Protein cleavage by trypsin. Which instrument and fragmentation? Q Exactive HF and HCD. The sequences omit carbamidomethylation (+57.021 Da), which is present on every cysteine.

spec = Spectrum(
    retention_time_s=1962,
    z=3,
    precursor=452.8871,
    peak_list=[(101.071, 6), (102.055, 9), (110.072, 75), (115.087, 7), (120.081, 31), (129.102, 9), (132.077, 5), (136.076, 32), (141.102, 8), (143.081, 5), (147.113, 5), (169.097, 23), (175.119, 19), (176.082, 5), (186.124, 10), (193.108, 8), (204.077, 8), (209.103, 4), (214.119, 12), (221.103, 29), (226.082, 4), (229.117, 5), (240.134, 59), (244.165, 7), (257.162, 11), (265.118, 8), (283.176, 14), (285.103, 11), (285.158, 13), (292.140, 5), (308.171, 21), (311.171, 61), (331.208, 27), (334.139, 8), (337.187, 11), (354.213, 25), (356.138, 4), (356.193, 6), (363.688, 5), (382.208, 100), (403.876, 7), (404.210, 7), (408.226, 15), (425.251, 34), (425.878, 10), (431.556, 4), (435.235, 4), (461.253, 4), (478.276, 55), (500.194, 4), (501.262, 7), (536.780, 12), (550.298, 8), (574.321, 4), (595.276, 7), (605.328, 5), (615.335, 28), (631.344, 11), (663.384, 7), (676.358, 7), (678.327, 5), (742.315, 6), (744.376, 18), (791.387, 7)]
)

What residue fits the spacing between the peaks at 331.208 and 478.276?
Observed difference: 147.068. Matching residue: phenylalanine (F). Residue mass: 147.068.

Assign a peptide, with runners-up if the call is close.
M[Oxidation]HAGSIEHFGVR
Assignment confidence: confident

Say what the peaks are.
175.119 [y1], 331.208 [y3], 478.276 [y4], 615.335 [y5], 308.171 [y5++], 744.376 [y6], 501.262 [y9++], 536.780 [y10++], 403.876 [y11+++], 285.103 [b2], 356.138 [b3], 500.194 [b5], 742.315 [b7], 257.162 [y2-NH3], 461.253 [y4-NH3], 363.688 [y6-H2O++], 221.103 [b2-CH4SO], 292.140 [b3-CH4SO], 431.556 [p-CH4SO+++], 102.055 [imm E], 110.072 [imm H], 120.081 [imm F], 404.210 [y11+++ iso1]